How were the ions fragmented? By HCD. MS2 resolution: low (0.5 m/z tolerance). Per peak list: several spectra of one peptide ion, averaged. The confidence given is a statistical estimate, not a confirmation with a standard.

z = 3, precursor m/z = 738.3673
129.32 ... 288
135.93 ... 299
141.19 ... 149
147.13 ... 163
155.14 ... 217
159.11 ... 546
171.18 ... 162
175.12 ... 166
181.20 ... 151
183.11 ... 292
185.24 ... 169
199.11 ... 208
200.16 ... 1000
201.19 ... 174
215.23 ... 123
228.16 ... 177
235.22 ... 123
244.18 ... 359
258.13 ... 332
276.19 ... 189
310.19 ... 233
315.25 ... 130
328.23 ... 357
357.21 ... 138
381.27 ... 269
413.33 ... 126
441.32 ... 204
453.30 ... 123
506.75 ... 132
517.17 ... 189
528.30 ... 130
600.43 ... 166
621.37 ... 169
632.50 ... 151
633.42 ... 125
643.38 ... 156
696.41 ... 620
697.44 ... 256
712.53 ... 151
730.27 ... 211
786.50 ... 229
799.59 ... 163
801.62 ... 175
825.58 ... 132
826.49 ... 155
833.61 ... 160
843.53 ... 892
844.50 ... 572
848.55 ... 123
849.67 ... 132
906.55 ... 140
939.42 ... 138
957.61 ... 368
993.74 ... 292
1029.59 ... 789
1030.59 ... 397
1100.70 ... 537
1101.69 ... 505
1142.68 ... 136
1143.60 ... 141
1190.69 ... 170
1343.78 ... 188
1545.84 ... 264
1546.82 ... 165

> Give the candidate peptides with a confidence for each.
NLPTEISDSNIWFSLDHPK - 0.99

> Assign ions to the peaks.
y1 (147.13) | y2 (244.18) | y3 (381.27) | y6 (696.41) | y7 (843.53) | y8 (1029.59) | y9 (1142.68) | y11 (1343.78) | y12++ (730.27) | y13 (1545.84) | y17++ (993.74) | b2 (228.16) | b9 (957.61) | y7-H2O (825.58) | y7-NH3 (826.49) | a2 (200.16) | W immonium (159.11) | y6 13C (697.44) | y7 13C (844.50) | y8 13C (1030.59) | y13 13C (1546.82)

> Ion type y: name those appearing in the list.
y1, y2, y3, y6, y7, y8, y9, y11, y12, y13 and y17.